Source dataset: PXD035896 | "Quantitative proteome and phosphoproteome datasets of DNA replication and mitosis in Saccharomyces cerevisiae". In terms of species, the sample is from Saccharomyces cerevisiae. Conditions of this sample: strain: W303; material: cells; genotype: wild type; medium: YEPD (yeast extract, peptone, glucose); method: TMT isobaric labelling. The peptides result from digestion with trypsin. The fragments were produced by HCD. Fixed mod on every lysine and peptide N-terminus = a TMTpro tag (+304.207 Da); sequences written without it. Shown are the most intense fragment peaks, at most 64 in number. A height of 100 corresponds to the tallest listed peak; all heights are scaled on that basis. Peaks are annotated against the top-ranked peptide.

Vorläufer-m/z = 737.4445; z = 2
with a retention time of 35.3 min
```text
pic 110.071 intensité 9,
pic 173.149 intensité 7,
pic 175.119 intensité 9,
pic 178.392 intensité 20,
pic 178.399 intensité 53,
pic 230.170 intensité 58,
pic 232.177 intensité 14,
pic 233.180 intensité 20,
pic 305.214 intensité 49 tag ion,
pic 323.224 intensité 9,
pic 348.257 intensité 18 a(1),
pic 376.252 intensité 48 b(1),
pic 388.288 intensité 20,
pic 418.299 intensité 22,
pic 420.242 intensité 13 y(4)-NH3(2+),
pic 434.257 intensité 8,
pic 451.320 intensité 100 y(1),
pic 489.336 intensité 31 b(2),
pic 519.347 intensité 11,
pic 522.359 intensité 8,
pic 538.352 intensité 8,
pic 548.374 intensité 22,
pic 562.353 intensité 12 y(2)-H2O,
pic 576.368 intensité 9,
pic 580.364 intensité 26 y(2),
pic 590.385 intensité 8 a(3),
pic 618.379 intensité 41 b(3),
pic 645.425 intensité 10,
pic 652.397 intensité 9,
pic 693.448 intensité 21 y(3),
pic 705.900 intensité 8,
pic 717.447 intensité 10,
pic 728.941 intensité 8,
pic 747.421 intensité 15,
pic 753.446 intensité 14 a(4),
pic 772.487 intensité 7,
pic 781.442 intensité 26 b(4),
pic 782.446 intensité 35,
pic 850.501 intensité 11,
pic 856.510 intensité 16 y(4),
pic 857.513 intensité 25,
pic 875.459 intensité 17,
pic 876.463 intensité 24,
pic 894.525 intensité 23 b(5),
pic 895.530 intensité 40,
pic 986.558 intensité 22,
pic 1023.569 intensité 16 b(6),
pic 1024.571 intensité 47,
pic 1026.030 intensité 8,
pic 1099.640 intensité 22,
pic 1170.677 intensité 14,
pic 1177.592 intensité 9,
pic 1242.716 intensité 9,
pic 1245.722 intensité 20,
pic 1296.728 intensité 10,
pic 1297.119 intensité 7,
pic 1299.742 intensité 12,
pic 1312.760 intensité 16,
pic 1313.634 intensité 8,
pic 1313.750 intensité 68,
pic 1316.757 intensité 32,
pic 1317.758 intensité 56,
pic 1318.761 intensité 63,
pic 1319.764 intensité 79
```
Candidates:
1. ALEYLEK: 0.99
Modifications: only the fixed ones
Molecular formula: C56[13C]14H114N10[15N]4O19
Precursor mass error: +0.6 ppm
Bonds covered: 6 of 6
From protein: Enhancer of translation termination 1 (ETT1, Q08421)
Residues: 343-349
Neutral mass: 1472.874 Da